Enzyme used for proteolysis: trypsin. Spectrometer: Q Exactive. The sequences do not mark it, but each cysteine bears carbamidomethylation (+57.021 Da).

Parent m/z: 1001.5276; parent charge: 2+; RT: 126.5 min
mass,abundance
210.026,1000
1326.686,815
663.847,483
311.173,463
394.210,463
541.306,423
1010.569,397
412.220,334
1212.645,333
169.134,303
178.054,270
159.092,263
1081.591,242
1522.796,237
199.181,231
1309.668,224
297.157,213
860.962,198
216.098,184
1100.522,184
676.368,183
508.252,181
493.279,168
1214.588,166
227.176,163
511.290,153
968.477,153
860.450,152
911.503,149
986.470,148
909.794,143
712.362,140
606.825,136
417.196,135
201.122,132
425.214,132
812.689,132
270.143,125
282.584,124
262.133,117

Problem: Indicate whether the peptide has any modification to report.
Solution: Negative.

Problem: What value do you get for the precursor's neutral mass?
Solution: The calculation (m/z − 1.00728) × 2 returns 2001.041 Da.

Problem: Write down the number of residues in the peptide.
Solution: Number of residues: 19.

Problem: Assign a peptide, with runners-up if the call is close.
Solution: LIGDAAKNQVAMNPVNTVF (99%)

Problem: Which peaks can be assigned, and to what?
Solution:
199.181,a2
201.122,int(TV)
216.098,int(NT)
227.176,b2
311.173,int(NPV)
412.220,int(PVNT)
425.214,int(NPVN)
511.290,int(PVNTV)
541.306,b6
606.825,b12^2
663.847,b13^2
676.368,y6
712.362,b14^2
860.450,b17-18^2
911.503,b9
1010.569,b10
1081.591,b11
1212.645,b12
1309.668,b13-17
1326.686,b13
1522.796,b15

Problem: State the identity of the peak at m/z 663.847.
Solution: The peak at m/z 663.847 is assigned to b13^2, which represents the first 13 residues (LIGDAAKNQVAMN), charge 2+.